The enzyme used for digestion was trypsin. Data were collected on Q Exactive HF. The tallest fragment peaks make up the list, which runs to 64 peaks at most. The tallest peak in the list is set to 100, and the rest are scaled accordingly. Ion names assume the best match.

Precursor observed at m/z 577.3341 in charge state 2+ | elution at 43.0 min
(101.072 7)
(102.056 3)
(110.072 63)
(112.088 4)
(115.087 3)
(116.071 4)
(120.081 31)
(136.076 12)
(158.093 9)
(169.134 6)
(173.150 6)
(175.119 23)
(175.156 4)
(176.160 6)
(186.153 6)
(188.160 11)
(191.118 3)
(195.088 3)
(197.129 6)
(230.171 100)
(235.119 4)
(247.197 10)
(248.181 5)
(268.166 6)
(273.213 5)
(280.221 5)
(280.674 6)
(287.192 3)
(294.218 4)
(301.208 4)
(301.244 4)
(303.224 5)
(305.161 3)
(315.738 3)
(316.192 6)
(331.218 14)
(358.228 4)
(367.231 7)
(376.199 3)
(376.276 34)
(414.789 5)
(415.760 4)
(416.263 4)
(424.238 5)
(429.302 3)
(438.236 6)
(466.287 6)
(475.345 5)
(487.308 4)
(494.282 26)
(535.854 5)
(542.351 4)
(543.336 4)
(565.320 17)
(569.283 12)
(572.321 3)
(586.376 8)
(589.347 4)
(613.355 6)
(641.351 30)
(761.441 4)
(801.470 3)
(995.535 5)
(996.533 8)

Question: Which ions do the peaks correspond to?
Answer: 175.119 (y1), 589.347 (y5), 331.218 (b1), 494.282 (b2), 565.320 (b3), 761.441 (b5), 158.093 (y1-17), 305.161 (y2-17), 376.199 (y3-17), 572.321 (y5-17), 303.224 (a1), 466.287 (a2), 268.166 (int APV), 112.088 (immonium R-17), 120.081 (immonium F), 136.076 (immonium Y), 230.171 (cleaved tag)

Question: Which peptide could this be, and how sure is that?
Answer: {"[TMT6plex]-TYAPVAFR": 0.98}

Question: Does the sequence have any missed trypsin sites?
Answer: No site was missed.

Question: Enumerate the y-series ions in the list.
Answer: y1 and y5.

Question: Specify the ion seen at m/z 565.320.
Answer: The ion b3 accounts for m/z 565.320: the first 3 residues (TYA), charge 1+.